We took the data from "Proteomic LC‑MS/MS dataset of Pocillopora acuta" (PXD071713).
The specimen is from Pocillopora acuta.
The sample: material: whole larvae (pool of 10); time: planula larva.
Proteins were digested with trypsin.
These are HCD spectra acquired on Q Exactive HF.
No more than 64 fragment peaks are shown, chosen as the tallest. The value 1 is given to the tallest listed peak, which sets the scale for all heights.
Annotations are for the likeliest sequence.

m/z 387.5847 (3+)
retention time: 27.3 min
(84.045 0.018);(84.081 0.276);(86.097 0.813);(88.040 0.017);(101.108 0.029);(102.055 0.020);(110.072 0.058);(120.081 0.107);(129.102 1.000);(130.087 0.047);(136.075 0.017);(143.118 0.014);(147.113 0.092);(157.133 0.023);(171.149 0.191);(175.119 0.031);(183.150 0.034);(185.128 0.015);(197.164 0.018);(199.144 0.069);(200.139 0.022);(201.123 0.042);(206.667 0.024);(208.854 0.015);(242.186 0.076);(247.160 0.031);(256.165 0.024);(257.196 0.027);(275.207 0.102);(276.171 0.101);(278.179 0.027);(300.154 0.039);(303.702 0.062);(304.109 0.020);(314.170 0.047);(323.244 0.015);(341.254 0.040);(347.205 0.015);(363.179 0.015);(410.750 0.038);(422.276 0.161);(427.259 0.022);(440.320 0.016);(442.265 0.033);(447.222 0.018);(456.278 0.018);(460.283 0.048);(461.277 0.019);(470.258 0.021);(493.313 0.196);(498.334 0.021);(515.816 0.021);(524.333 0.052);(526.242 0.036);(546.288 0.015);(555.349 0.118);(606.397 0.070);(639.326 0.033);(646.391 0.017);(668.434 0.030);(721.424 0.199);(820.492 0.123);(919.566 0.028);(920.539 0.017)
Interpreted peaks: [(147.11, "y1 +K"), (275.21, "y2 +K"), (422.28, "y3 +F"), (493.31, "y4 +A"), (247.16, "y4^2"), (606.40, "y5 +L"), (303.70, "y5^2"), (721.42, "y6 +D"), (820.49, "y7 +V"), (410.75, "y7^2"), (919.57, "y8 +V"), (460.28, "y8^2"), (524.33, "y9^2 +K"), (242.19, "b2 +LK"), (341.25, "b3 +V"), (440.32, "b4 +V"), (555.35, "b5 +D"), (278.18, "b5^2"), (668.43, "b6 +L"), (129.10, "y1-H2O"), (130.09, "y1-NH3"), (257.20, "y2-H2O"), (515.82, "y9-NH3^2"), (323.24, "b3-H2O"), (157.13, "int(LA-CO)"), (171.15, "int(VV-CO)"), (185.13, "int(LA)"), (199.14, "int(VV)"), (276.17, "int(FK)"), (300.15, "int(DLA)"), (314.17, "int(VVD)"), (347.21, "int(AFK)"), (442.27, "int(KVVD)"), (447.22, "int(DLAF)"), (84.08, "K-NH3 immonium"), (86.10, "L/I immonium"), (88.04, "D immonium"), (101.11, "K immonium"), (120.08, "F immonium")]
Top candidate: LKVVDLAFKK
Confidence: 0.99
Close rivals: none
PTMs: none | Elemental formula: C56H97N13O13 | Monoisotopic mass: 1159.7329 Da | Intensity explained: 88% | Neutral mass: 1159.732 Da | Order not fixed by the main ion series: none